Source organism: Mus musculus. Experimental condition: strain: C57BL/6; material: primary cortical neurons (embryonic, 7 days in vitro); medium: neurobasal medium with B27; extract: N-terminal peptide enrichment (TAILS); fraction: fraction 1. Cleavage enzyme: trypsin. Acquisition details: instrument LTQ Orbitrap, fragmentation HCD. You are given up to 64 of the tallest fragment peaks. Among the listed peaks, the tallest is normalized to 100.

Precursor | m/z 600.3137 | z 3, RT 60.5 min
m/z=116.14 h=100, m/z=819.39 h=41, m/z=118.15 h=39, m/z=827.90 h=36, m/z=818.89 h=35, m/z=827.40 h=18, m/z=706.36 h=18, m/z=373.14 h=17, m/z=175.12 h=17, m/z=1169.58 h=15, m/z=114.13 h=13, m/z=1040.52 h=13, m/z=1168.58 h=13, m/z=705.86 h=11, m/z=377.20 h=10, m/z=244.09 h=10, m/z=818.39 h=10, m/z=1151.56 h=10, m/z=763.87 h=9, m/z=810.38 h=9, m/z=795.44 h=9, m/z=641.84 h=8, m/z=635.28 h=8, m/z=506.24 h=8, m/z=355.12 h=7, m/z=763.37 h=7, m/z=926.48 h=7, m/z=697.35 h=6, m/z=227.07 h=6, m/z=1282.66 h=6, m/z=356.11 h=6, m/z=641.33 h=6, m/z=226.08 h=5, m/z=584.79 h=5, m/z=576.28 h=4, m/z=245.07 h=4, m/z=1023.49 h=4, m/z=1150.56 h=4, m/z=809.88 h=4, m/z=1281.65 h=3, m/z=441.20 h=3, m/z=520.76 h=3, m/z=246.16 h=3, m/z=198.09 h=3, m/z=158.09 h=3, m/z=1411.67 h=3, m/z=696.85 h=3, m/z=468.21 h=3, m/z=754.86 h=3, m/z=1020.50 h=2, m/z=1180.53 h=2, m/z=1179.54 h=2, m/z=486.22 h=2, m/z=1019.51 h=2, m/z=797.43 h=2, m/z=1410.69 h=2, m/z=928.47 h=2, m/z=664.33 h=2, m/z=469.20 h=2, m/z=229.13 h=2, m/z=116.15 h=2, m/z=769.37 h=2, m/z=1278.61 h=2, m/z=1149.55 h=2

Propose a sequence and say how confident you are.
[Dimethyl:2H(4)]-LQDEIQNMK[Dimethyl:2H(4)]EEMAR
Assignment confidence: 90%

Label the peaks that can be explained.
a1 = 118.15, y1-NH3 = 158.09, y1 = 175.12, y2-NH3 = 229.13, internal-QD = 244.09, y2 = 246.16, internal-QDE-H2O = 355.12, internal-QDE = 373.14, y3 = 377.20, internal-QDEI = 486.22, y4 = 506.24, y8 2+ = 520.76, y9-NH3 2+ = 576.28, y9 2+ = 584.79, y5 = 635.28, y10 2+ = 641.33, y10 2+ 13C = 641.84, y11-H2O 2+ = 696.85, y11-NH3 2+ = 697.35, y11 2+ = 705.86, y11 2+ 13C = 706.36, y12-NH3 2+ = 754.86, y12 2+ = 763.37, y12 2+ 13C = 763.87, y6 = 795.44, y13-H2O 2+ = 818.39, y13-NH3 2+ = 818.89, y13-NH3 2+ 13C = 819.39, y13 2+ = 827.40, y7 = 926.48, y8-NH3 = 1023.49, y8 = 1040.52, y9-H2O = 1150.56, y9-NH3 = 1151.56, y9 = 1168.58, y9 13C = 1169.58, y11 = 1410.69

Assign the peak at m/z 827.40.
m/z: 827.40 | Ion: y13 2+ | Description: the last 13 residues (QDEIQNMKEEMAR), charge 2+

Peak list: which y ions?
y1, y2, y3, y4, y5, y6, y7, y8, y9, y10, y11, y12 and y13.

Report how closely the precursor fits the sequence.
The computed m/z is 600.3141; the error is therefore -0.7 ppm.

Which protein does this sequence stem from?
Vimentin (Vim, P20152), residues 365 to 378.